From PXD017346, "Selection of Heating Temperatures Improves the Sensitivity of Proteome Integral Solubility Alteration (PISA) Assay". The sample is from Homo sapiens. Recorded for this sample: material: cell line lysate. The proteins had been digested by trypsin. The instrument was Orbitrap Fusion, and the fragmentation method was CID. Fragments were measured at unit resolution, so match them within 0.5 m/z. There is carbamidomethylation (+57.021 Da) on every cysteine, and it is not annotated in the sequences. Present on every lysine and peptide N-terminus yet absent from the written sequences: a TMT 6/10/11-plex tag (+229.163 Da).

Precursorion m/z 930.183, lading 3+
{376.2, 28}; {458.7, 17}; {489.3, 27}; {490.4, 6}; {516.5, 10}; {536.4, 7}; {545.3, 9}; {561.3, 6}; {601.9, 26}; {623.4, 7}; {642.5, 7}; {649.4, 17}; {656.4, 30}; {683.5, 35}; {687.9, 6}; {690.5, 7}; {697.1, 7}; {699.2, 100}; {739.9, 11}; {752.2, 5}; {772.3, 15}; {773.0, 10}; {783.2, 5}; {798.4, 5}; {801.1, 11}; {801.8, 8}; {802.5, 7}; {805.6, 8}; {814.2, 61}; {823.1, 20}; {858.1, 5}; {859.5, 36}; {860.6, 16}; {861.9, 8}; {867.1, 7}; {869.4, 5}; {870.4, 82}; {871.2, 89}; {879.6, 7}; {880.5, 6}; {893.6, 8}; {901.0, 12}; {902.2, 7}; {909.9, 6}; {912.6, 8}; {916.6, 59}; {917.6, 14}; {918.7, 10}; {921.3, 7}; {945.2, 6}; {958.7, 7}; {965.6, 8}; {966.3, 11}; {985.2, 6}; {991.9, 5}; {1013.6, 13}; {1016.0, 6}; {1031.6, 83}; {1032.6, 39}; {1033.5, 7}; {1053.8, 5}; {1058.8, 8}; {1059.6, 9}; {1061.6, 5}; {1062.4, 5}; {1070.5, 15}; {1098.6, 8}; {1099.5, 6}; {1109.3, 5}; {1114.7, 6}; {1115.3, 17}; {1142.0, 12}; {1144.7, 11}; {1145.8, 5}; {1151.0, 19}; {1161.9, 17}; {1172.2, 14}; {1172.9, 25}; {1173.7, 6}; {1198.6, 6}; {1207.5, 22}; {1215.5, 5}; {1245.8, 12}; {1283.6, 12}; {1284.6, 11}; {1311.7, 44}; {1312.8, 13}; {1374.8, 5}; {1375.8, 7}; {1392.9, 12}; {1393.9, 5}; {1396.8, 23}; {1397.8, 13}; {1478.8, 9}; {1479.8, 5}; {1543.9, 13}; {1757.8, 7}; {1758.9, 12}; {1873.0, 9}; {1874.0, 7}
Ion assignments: y1 = 376.2; y6^2+ = 458.7; y2 = 489.3; y2 isotope = 490.4; y7^2+ = 516.5; y9^2+ = 623.4; b10^2+ = 642.5; y3 = 649.4; y10-H2O^2+ = 687.9; y10^2+ = 697.1; b11^2+ = 699.2; b12^2+ = 772.3; b5 = 798.4; b13-H2O^2+ = 814.2; b13^2+ = 823.1; y5 = 859.5; y5 isotope = 860.6; b14-H2O^2+ = 870.4; b14^2+ = 879.6; b6 = 912.6; y6 = 916.6; y6 isotope = 917.6; b16^2+ = 965.6; y7-H2O = 1013.6; y7 = 1031.6; y7 isotope = 1032.6; b18-H2O^2+ = 1061.6; b18^2+ = 1070.5; b8 = 1098.6; b8 isotope = 1099.5; y8 = 1144.7; y8 isotope = 1145.8; b19^2+ = 1151.0; b20^2+ = 1207.5; y9 = 1245.8; b10 = 1283.6; b10 isotope = 1284.6; y10-H2O = 1374.8; y10-NH3 = 1375.8; y10 = 1392.9; y10 isotope = 1393.9; b11 = 1396.8; b11 isotope = 1397.8; b12 = 1543.9; b14 = 1757.8; b15 = 1873.0; b15 isotope = 1874.0
Putative IDs:
  LIDLNNGEGQIFTIDGPLCLK	very strong
PTMs: only the fixed ones; Monoisotopic mass: 2787.5246 Da; Bonds covered: 13 of 20; Precursor neutral mass: 2787.527 Da